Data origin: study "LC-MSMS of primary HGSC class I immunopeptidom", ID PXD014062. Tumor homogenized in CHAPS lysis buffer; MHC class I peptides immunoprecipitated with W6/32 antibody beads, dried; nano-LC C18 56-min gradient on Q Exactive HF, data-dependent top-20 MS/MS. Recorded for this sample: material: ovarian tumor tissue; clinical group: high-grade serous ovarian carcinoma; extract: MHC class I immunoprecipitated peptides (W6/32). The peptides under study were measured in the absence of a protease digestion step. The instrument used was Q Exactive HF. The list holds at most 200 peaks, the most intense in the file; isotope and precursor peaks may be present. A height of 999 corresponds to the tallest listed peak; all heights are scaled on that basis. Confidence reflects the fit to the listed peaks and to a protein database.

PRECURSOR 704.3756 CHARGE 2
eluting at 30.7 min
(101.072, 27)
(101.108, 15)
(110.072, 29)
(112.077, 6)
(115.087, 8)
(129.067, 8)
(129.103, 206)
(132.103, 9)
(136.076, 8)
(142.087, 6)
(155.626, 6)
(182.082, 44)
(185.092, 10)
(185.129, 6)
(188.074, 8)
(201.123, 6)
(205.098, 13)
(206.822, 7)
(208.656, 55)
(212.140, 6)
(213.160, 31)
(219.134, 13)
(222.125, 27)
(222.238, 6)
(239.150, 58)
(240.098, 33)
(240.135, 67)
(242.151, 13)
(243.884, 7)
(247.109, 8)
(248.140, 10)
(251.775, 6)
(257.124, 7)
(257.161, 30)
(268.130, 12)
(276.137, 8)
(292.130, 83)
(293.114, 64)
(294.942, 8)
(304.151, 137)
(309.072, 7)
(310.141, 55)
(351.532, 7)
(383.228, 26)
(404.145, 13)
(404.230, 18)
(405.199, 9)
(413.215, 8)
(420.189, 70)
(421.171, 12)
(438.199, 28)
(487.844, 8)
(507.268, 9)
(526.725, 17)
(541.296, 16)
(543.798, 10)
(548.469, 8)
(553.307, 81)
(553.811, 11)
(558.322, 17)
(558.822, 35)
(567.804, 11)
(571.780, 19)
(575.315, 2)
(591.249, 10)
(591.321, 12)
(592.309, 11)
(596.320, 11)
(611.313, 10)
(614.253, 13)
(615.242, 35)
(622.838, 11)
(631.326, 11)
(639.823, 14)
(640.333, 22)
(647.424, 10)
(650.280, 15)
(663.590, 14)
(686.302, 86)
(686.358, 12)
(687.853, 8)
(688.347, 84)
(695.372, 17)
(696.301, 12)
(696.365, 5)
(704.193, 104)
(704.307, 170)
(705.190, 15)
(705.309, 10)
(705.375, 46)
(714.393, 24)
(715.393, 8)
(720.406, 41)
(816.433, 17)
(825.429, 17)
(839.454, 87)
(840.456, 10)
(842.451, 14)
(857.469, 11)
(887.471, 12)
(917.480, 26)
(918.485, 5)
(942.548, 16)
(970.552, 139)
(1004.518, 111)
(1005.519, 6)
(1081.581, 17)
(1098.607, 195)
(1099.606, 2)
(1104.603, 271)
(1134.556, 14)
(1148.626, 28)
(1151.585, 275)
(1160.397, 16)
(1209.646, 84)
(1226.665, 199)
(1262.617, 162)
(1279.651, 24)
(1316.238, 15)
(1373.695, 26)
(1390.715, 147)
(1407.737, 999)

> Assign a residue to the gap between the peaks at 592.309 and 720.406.
For a gap of 128.097, the match is lysine (K), with residue mass 128.095.

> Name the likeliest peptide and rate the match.
KQFSTKHIQQY - very high

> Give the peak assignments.
Imm-Q = 101.072, a1 = 101.108, Imm-H = 110.072, Imm-Y = 136.076, y1 = 182.082, b2-H2O = 239.150, b2-NH3 = 240.135, internal IQ = 242.151, internal QF-CO = 248.140, internal QQ = 257.124, b2 = 257.161, internal QF = 276.137, y2-H2O = 292.130, y2-NH3 = 293.114, y2 = 310.141, b3 = 404.230, y3-H2O = 420.189, y3-NH3 = 421.171, y3 = 438.199, internal HIQQ = 507.268, b9-NH3++ = 541.296, b5 = 592.309, y10-H2O++ = 631.326, y10++ = 640.333, y5 = 688.347, parent-H2O++ = 695.372, b6 = 720.406, y6 = 816.433, b7-H2O = 839.454, b7-H2O iso1 = 840.456, b7 = 857.469, y7 = 917.480, y7 iso1 = 918.485, a8 = 942.548, b8 = 970.552, y8 = 1004.518, y8 iso1 = 1005.519, b9-NH3 = 1081.581, b9 = 1098.607, b9 iso1 = 1099.606, y9-NH3 = 1134.556, y9 = 1151.585, b10-NH3 = 1209.646, b10 = 1226.665, y10-NH3 = 1262.617, y10 = 1279.651, parent = 1407.737

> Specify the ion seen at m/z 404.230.
The annotation at m/z 404.230 is b3, which stands for the first 3 residues (KQF), charge 1+.

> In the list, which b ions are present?
b2, b3, b5, b6, b7, b8, b9 and b10.

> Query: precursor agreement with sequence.
We calculate m/z 704.3726, so the error is +4.3 ppm.

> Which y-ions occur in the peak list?
y1, y2, y3, y5, y6, y7, y8, y9 and y10.